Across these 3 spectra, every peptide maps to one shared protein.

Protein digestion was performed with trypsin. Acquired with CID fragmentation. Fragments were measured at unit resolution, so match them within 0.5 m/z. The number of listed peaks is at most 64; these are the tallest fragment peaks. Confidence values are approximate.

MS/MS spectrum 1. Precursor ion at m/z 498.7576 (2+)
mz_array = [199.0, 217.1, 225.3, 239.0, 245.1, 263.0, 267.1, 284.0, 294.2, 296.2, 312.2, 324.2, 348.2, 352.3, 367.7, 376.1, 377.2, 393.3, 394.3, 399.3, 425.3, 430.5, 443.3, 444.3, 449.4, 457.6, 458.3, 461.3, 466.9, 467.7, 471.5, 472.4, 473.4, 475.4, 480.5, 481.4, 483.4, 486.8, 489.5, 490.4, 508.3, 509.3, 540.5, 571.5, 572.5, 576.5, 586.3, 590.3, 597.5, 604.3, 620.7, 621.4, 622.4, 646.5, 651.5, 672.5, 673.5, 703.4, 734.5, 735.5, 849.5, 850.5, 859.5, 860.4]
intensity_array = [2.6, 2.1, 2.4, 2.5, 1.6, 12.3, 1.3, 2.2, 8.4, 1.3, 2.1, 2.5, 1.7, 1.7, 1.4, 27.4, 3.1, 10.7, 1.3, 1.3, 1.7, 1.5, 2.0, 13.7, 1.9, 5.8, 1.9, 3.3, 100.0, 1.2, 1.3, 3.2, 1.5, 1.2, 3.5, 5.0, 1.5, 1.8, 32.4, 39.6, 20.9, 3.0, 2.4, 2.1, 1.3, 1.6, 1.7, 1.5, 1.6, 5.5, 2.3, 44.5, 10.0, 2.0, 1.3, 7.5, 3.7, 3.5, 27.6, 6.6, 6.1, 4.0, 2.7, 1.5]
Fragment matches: y2 +FK = 294.2, y3 +V = 393.3, y4 +D = 508.3, y5 +I = 621.4, y6 +L = 734.5, y7 +D = 849.5, b2 +M[+15.9949]D = 263.0, b3 +L = 376.1, b6 +IDV = 703.4, a4 = 461.3, p-H2O++ = 489.5, b3 13C = 377.2, y3 13C = 394.3, y4 13C = 509.3, y5 13C = 622.4, y6 13C = 735.5
Suggested sequence: M[+15.9949]DLIDVFK
Assignment confidence: 0.99

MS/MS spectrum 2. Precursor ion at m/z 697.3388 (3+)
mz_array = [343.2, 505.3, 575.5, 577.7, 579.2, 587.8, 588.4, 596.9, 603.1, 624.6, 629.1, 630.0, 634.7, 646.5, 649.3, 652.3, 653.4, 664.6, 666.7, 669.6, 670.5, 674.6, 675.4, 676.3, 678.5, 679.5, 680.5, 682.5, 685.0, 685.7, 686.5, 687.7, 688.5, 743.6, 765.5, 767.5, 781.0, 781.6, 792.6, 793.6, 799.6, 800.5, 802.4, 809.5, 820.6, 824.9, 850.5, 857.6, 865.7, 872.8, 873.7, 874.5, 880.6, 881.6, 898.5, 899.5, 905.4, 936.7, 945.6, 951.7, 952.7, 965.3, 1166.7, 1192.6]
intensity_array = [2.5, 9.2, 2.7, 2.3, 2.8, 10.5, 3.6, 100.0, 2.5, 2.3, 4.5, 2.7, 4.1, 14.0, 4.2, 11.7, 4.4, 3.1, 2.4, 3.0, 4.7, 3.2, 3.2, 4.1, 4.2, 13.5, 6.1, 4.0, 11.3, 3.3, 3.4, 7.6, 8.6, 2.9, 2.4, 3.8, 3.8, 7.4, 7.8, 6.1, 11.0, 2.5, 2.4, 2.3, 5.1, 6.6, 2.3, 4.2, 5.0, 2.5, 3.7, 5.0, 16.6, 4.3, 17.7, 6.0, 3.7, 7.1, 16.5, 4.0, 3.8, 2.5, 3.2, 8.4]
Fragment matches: y5 = 505.3, y6 +M[+15.9949] = 652.3, y7 +L = 765.5, y12 = 1192.6, y12++ = 596.9, y13++ +V = 646.5, y15++ +LE = 767.5, y17++ +VD = 874.5, y19++ +AA = 945.6, b4 = 343.2, b7 +VDL = 670.5, b8 +E = 799.6, b9 +V = 898.5, b18++ = 850.5, y12-H2O++ = 587.8, b9-H2O = 880.6, y6 13C = 653.4, b8 13C = 800.5, b9-H2O 13C = 881.6, b9 13C = 899.5
Suggested sequence: TVAAVDLEVPGSGELM[+15.9949]GGSER
Assignment confidence: 0.99

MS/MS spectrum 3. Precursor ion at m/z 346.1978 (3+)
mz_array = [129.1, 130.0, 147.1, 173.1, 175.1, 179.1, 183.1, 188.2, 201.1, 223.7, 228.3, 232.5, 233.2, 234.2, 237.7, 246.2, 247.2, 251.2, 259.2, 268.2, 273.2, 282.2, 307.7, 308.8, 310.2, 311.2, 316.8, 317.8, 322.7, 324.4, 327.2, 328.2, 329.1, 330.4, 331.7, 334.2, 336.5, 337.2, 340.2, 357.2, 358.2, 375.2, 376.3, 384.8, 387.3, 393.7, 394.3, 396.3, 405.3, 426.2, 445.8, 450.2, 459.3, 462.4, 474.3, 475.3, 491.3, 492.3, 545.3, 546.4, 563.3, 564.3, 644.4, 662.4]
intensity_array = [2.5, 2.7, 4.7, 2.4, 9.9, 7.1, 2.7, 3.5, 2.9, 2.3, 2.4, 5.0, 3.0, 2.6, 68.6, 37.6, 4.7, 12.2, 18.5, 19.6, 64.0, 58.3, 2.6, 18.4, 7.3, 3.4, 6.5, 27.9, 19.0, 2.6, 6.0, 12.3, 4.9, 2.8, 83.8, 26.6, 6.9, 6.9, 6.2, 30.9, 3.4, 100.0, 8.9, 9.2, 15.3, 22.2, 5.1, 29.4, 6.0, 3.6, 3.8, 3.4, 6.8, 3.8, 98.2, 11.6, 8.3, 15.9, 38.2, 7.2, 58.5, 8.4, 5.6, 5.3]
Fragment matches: y1 +K = 147.1, y2 +V = 246.2, y3 +E = 375.2, y4 +V = 474.3, y5 +A = 545.3, y5++ = 273.2, y6++ +S = 316.8, y8++ +PG = 393.7, y9++ +H = 462.4, b2 +IH = 251.2, b4 +PG = 405.3, b5 +S = 492.3, b6 +A = 563.3, b6++ = 282.2, b7 +V = 662.4, b7++ = 331.7, b8++ +E = 396.3, b9++ +V = 445.8, y1-H2O = 129.1, y3-H2O = 357.2, y8-H2O++ = 384.8, b2-H2O = 233.2, b7-H2O = 644.4, b7-H2O++ = 322.7, y4++ or b5-H2O++ = 237.7, b4-H2O or b8-H2O++ = 387.3, y3 13C = 376.3, y4 13C = 475.3, y5 13C = 546.4, b6 13C = 564.3
Suggested sequence: IHPGSAVEVK
Assignment confidence: 0.99

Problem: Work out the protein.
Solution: Asparagine--tRNA ligase (asnS, A0A1M6A1A2, Butyrivibrio fibrisolvens).

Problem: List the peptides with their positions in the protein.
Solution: MDLIDVFK (1-8), IHPGSAVEVK (62-71), TVAAVDLEVPGSGELMGGSER (366-386).

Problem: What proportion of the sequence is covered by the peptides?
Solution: Coverage by residue: 39 of 456 (9%).